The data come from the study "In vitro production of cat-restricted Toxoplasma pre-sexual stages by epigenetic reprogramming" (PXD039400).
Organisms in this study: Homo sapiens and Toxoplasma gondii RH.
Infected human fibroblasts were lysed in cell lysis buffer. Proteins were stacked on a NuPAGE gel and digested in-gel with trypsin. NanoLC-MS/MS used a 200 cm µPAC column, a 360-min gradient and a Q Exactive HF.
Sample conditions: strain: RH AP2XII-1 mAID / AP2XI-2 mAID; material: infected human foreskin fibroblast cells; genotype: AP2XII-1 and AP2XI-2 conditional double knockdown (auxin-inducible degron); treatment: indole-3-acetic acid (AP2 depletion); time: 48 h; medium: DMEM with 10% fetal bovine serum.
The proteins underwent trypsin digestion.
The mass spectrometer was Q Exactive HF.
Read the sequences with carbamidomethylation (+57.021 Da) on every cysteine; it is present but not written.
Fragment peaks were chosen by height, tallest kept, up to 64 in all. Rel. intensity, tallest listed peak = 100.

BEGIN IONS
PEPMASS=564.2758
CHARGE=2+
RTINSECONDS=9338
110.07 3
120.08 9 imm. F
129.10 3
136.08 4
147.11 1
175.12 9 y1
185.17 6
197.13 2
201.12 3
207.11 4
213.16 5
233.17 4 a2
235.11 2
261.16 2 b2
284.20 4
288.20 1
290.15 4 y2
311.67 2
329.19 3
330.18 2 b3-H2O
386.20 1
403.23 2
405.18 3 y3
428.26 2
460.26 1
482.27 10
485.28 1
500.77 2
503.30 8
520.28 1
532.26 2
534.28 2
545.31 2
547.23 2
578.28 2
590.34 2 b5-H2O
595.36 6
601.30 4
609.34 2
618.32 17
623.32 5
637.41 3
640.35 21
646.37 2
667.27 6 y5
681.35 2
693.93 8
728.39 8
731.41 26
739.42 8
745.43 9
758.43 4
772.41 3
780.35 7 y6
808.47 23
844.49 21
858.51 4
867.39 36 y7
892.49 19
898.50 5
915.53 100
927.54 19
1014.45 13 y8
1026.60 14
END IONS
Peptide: IFSLFDDDR
Assignment confidence: secure, 99%
Other contenders: none in contention
Modifications: none; Chemical formula: C51H74N12O17; Mass error: +6.7 ppm; Share of listed intensity explained: 19%; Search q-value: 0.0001; Protein: Caltractin, putative (BN1205_001680, A0A125YZN4); Taxon: Toxoplasma gondii; Measured neutral mass: 1126.537 Da; Residues whose order the peaks leave open: F5-D6
Another precursor seems to contribute: LVALLNTLDR (2+), giving b2 at 213.16, b3 at 284.20, y3 at 403.23, y5 at 618.32, y6 at 731.41, y7 at 844.49, y8 at 915.53